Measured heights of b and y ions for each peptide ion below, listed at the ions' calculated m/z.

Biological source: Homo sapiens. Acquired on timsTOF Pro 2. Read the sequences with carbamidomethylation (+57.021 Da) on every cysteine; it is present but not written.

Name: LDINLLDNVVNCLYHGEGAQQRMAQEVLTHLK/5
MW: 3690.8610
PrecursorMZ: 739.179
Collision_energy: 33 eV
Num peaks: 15
342.202 63 b3
456.245 81 b4
484.282 45 y8^2
498.303 76 y4
569.329 100 b5
611.388 24 y5
682.413 57 b6
710.456 50 y6
797.440 23 b7
839.499 50 y7
911.483 45 b8
948.491 41 y17^2
1010.552 36 b9
1017.021 67 y18^2
1098.553 48 y19^2

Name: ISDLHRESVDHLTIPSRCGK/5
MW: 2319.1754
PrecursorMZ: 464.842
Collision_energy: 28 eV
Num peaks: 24
304.153 9 y5^2
352.679 21 y6^2
364.165 9 y3
409.221 21 y7^2
426.222 10 b7^2
429.234 11 b4
459.745 10 y8^2
469.738 12 b8^2
516.287 10 y9^2
520.266 11 y4
576.786 9 b10^2
584.816 10 y10^2
607.298 24 y5
642.330 9 y11^2
645.315 12 b11^2
704.351 100 y6
722.394 7 b6
752.381 9 b13^2
817.435 18 y7
857.450 5 b15^2
918.483 14 y8
946.481 7 y16^2
1031.567 19 y9
1152.564 7 b10

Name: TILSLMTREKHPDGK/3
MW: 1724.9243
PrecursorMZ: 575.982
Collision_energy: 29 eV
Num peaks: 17
328.223 5 b3
416.214 11 y4
483.759 11 y8^2
534.283 7 y9^2
553.273 11 y5
599.803 18 y10^2
656.346 14 y11^2
681.368 4 y6
699.862 28 y12^2
756.404 100 y13^2
761.906 12 b13^2
790.417 10 b14^2
812.946 7 y14^2
1067.559 5 y9
1173.666 9 b10
1198.600 6 y10
1398.716 2 y12

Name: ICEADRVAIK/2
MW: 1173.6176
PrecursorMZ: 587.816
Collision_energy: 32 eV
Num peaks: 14
260.197 57 y2
274.122 48 b2
331.234 43 y3
403.165 75 b3
586.404 45 y5
589.229 31 b5
701.430 50 y6
745.330 5 b6
772.468 52 y7
844.398 27 b7
901.510 72 y8
915.435 25 b8
1028.519 100 b9
1061.541 46 y9

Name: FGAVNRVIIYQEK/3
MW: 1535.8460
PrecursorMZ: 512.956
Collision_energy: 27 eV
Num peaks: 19
276.134 9 b3
276.155 14 y2
404.214 27 y3
485.795 16 b9^2
567.277 31 y4
581.833 19 y9^2
631.356 24 b11^2
631.367 19 y10^2
645.347 17 b6
666.885 32 y11^2
680.361 44 y5
695.396 100 y12^2
695.878 20 b12^2
744.415 7 b7
793.445 10 y6
857.499 44 b8
970.583 13 b9
1133.647 16 b10
1162.658 6 y9

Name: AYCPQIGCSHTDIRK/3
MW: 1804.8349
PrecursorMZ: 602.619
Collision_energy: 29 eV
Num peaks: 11
395.138 51 b3
416.298 50 y3
537.261 90 y9^2
593.803 58 y10^2
620.250 4 b5
657.833 31 y11^2
706.359 93 y12^2
733.334 37 b6
786.375 100 y13^2
867.906 30 y14^2
1186.600 33 y10

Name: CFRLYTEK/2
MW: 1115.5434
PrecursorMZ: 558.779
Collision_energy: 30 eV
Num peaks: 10
276.155 42 y2
377.203 43 y3
464.207 28 b3
540.266 29 y4
577.292 66 b4
653.350 35 y5
740.355 52 b5
809.452 46 y6
841.403 100 b6
970.445 60 b7

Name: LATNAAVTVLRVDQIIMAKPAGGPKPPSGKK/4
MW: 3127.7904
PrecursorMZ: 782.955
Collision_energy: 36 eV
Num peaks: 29
286.176 57 b3
332.229 60 y3
400.219 66 b4
419.261 70 y4
471.256 49 b5
542.293 53 b6
555.835 63 b11^2
560.827 61 y12^2
613.367 37 y6
624.875 90 y13^2
641.362 34 b7
660.393 56 y14^2
662.883 79 b13^2
725.914 69 y15^2
726.912 46 b14^2
742.409 51 b8
782.456 74 y16^2
783.454 100 b15^2
838.515 34 y8
895.536 25 y9
954.562 68 b10
1023.595 11 y11
1120.647 44 y12
1209.731 5 b12
1258.723 50 b25^2
1319.779 35 y14
1324.758 26 b13
1450.820 25 y15
1452.817 30 b14

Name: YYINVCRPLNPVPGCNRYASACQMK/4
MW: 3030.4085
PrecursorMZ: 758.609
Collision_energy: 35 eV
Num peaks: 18
327.134 38 b2
440.218 28 b3
554.261 17 b4
566.242 33 y4
590.303 28 b9^2
647.324 6 b10^2
653.329 24 b5
745.385 27 b12^2
771.834 64 y13^2
822.422 23 b14^2
869.895 28 y15^2
902.437 100 b15^2
969.461 17 b7
983.458 12 y17^2
1031.985 17 y18^2
1179.598 21 b9
1293.641 20 b10
1388.587 3 y11

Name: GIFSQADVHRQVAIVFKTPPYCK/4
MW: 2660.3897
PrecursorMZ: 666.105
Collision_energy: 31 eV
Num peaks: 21
318.181 95 b3
383.184 54 y6^2
447.231 83 y7^2
520.765 55 y8^2
533.272 58 b5
567.260 100 y4
570.299 79 y9^2
604.309 55 b6
620.315 94 b11^2
662.360 97 y11^2
664.312 74 y5
711.894 58 y12^2
761.910 68 b14^2
765.360 30 y6
811.444 72 b15^2
893.455 53 y7
999.550 75 b18^2
1029.551 62 y17^2
1040.523 53 y8
1139.592 28 y9
1323.713 46 y11

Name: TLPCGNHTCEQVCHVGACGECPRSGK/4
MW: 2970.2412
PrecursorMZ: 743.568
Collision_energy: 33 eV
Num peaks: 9
445.711 59 y8^2
529.244 76 b5
589.756 100 y11^2
639.290 73 y12^2
704.351 48 y6
897.379 96 b15^2
1050.446 64 y9
1069.935 6 b19^2
1178.504 20 y11

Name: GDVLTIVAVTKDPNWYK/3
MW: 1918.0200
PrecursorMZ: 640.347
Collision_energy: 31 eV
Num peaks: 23
272.124 69 b3
310.176 72 y2
385.208 41 b4
486.256 47 b5
496.255 49 y3
526.264 75 y8^2
549.332 34 b11^2
575.798 41 y9^2
599.340 36 b6
611.317 57 y10^2
660.851 63 y11^2
707.351 35 y5
717.393 69 y12^2
767.917 100 y13^2
822.378 27 y6
824.459 99 y14^2
873.993 41 y15^2
950.473 28 y7
1051.521 27 y8
1150.589 28 y9
1212.683 5 b12
1221.626 72 y10
1320.695 12 y11

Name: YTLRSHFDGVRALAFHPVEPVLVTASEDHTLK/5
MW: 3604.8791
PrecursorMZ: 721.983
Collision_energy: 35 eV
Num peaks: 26
265.118 51 b2
415.206 88 y7^2
450.725 58 y8^2
498.303 40 y4
501.249 73 y9^2
607.325 95 y11^2
613.330 42 y5
621.336 31 b5
666.844 46 b11^2
705.385 56 y13^2
742.373 33 y6
769.907 67 y14^2
794.423 100 b14^2
829.405 92 y7
867.957 74 b15^2
867.967 66 y16^2
900.442 63 y8
936.487 88 b16^2
936.497 44 y17^2
1001.490 73 y9
1020.490 37 b8
1034.547 58 b18^2
1045.549 63 y19^2
1099.069 34 b19^2
1100.558 26 y10
1213.642 45 y11

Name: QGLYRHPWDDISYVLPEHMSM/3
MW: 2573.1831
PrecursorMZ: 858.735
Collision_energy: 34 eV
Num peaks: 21
317.620 6 y5^2
422.688 6 y7^2
505.190 53 y4
519.767 94 b8^2
577.281 72 b9^2
634.794 100 b10^2
691.336 42 b11^2
731.285 40 y6
734.852 65 b12^2
755.395 20 b6
816.384 67 b13^2
844.369 60 y7
865.918 54 b14^2
910.405 72 y15^2
922.460 47 b15^2
1035.508 69 b17^2
1106.501 28 y9
1153.554 64 b9
1193.533 38 y10
1306.617 38 y11
1631.760 26 b13